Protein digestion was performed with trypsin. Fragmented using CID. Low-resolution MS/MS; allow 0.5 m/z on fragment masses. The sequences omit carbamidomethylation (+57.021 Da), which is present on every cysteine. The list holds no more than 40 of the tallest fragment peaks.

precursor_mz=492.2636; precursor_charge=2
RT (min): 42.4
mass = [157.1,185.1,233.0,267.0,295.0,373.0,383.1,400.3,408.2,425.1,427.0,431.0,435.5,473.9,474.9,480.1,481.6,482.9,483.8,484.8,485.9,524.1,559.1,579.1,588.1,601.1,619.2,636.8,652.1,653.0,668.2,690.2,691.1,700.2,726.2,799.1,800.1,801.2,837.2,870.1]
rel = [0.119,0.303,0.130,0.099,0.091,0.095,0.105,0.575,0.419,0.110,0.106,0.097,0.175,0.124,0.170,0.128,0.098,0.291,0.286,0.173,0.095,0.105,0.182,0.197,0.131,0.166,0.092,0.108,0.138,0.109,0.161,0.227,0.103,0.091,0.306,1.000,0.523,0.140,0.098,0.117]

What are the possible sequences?
* LAFQVYDK (confidence 0.99)

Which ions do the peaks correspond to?
425.1 y(3); 524.1 y(4); 652.1 y(5); 799.1 y(6); 400.3 y(6)^2; 870.1 y(7); 435.5 y(7)^2; 185.1 b(2); 559.1 b(5); 837.2 b(7); 157.1 a(2); 482.9 p-18^2; 800.1 y(6) isotope

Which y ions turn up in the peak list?
y3, y4, y5, y6 and y7.

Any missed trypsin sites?
No.

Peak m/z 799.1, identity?
The m/z 799.1 peak is y(6), meaning the last 6 residues (FQVYDK), charge 1+.

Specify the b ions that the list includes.
b2, b5 and b7.